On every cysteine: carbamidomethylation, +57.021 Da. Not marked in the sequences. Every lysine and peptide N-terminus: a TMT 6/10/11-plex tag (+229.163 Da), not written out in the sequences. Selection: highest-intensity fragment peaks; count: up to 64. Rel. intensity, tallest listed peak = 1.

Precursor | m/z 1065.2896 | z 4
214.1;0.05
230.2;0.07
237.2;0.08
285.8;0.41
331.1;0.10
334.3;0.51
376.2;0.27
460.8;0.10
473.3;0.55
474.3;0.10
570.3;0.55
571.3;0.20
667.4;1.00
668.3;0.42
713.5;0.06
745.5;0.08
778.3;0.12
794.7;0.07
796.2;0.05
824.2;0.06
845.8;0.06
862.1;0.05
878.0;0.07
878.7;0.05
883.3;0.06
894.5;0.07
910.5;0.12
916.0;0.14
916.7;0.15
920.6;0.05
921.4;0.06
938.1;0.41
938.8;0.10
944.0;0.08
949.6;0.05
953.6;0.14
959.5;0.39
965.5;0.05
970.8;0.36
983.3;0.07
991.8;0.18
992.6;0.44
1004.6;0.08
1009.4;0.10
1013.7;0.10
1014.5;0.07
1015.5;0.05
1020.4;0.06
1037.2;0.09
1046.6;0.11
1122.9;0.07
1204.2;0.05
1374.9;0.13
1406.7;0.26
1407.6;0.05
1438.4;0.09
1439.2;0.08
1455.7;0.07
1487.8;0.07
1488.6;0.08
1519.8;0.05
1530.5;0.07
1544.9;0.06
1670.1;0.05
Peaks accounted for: 376.2 [y1 +K] | 473.3 [y2 +P] | 237.2 [y2 2+] | 570.3 [y3 +P] | 285.8 [y3 2+] | 667.4 [y4 +P] | 334.3 [y4 2+] | 910.5 [y6 +NE] | 1009.4 [y7 +V] | 862.1 [y20 3+] | 331.1 [b1 +T] | 953.6 [b23 3+] | 778.3 [y5-H2O] | 920.6 [b7-H3PO4] | 460.8 [b7-H3PO4 2+] | 745.5 [b12-H3PO4 2+] | 883.3 [b22-H3PO4 3+] | 1438.4 [b24-H3PO4 2+] | 959.5 [b24-H3PO4 3+] | 1519.8 [b25-H3PO4 2+] | 1013.7 [b25-H3PO4 3+] | 916.0 [b14 2+ or b22 3+] | 474.3 [y2 iso1] | 571.3 [y3 iso1] | 668.3 [y4 iso1]
Matches:
#1 TPGRPLS(ph)SYGM(ox)DSRPPM(ox)AIFELLDYIVNEPPPK (0.50)
#2 TPGRPLSS(ph)YGM(ox)DSRPPM(ox)AIFELLDYIVNEPPPK (0.25)
#3 T(ph)PGRPLSSYGM(ox)DSRPPM(ox)AIFELLDYIVNEPPPK (0.15)
#4 TPGRPLSSYGM(ox)DS(ph)RPPM(ox)AIFELLDYIVNEPPPK (0.10)
Source protein: Dual specificity mitogen-activated protein kinase kinase 1 (MAP2K1, Q02750)

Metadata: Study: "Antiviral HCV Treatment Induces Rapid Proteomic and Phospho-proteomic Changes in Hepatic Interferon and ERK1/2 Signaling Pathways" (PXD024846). Taxon: Homo sapiens. Sample conditions: material: liver biopsy; clinical group: chronic hepatitis C virus infection; treatment: before and after direct-acting antiviral therapy mixed in TMT plex. Which instrument? Orbitrap Fusion. Fragments were measured at unit resolution, so match them within 0.5 m/z.